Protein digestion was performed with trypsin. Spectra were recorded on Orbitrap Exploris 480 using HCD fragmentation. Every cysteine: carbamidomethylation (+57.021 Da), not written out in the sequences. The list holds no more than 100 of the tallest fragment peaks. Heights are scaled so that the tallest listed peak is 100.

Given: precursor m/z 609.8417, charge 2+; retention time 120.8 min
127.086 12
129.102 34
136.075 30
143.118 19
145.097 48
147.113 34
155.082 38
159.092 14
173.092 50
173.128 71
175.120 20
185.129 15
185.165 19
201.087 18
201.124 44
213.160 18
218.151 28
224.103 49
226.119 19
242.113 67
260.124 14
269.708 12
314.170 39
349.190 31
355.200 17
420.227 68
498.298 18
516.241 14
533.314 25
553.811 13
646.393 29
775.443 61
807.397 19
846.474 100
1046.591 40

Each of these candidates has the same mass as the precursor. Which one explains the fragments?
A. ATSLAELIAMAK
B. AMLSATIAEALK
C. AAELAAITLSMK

A, which is ATSLAELIAMAK. Matches among the b and y ions: 11 for A, 1 for B and 1 for C.

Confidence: 0.99
Ions assigned: 147.113: y1, 218.151: y2, 349.190: y3, 420.227: y4, 533.314: y5, 646.393: y6, 775.443: y7, 846.474: y8, 1046.591: y10, 173.092: b2, 260.124: b3, 129.102: y1-H2O, 201.124: y2-NH3, 155.082: b2-H2O, 242.113: b3-H2O, 355.200: b4-H2O, 145.097: a2, 185.129: int. LA, 201.087: int. AE, 314.170: int. LAE